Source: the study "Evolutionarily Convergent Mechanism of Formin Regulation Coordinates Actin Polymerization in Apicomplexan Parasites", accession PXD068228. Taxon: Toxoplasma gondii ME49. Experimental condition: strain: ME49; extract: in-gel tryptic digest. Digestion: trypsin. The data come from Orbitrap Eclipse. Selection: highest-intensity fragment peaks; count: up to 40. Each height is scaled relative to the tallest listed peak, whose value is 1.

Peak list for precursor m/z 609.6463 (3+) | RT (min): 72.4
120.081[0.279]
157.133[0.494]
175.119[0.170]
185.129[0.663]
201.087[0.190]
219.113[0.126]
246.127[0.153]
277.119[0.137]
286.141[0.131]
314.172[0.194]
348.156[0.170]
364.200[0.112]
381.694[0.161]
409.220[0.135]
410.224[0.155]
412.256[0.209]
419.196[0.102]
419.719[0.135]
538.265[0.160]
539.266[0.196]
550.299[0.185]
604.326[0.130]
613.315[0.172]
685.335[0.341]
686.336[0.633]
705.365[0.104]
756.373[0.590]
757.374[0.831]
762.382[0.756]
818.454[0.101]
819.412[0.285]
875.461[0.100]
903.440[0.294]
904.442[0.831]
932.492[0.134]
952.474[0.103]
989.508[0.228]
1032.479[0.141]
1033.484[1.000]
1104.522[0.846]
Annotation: 175.119 [y1 +R], 219.113 [y3 2+ +FD], 550.299 [y4 +L], 762.382 [y6 +PD], 381.694 [y6 2+], 875.461 [y7 +L], 989.508 [y8 +N], 613.315 [b5], 419.719 [b7 2+ +PQ], 952.474 [b8 +N], 246.127 [a2], 120.081 [immonium F]
Possible identities:
- C(+57.02)IKPNPQNLPDLFDR | high, 99%
Modified residues: carbamidomethylation on C1
Monoisotopic mass: 1825.9145 Da
Mass error: +1.4 ppm
Explained intensity: 22%
Cleavages seen: 7 of 14
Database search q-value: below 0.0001
Species: Toxoplasma gondii
Observed mass: 1825.917 Da
Order not fixed by the main ion series: C1-N5, P6-Q7, P10-D11, F13-D14